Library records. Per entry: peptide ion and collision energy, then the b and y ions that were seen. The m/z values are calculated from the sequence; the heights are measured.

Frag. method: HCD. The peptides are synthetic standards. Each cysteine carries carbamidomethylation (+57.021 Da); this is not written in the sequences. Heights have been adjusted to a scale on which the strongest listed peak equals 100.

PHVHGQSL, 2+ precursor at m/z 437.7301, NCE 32
110.071	27	imm H
132.102	44	y(1)
219.134	59	y(2)
235.119	100	b(2)
236.127	31	b(4)++
328.667	77	b(6)++
334.187	23	b(3)
372.183	28	b(7)++
389.204	17	y(7)++
471.246	20	b(4)
528.268	24	b(5)
541.273	34	y(5)
640.341	15	y(6)
656.326	20	b(6)
743.358	12	b(7)
777.400	20	y(7)

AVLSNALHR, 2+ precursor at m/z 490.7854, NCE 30
171.113	53	b(2)
175.119	21	y(1)
284.197	13	b(3)
305.675	5	y(5)++
312.178	15	y(2)
349.191	14	y(6)++
371.229	4	b(4)
405.733	68	y(7)++
425.262	14	y(3)
455.267	10	y(8)++
496.299	14	y(4)
556.309	4	b(6)
610.342	31	y(5)
697.374	92	y(6)
806.452	2	b(8)
810.458	100	y(7)
909.526	2	y(8)

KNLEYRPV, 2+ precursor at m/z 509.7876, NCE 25
118.086	2	y(1)
215.139	9	y(2)
243.145	9	b(2)
356.229	6	b(3)
371.240	5	y(3)
402.722	5	b(6)++
445.740	3	y(7)++
485.272	8	b(4)
534.303	22	y(4)
648.335	3	b(5)
663.346	23	y(5)
776.430	43	y(6)
804.436	6	b(6)
890.473	100	y(7)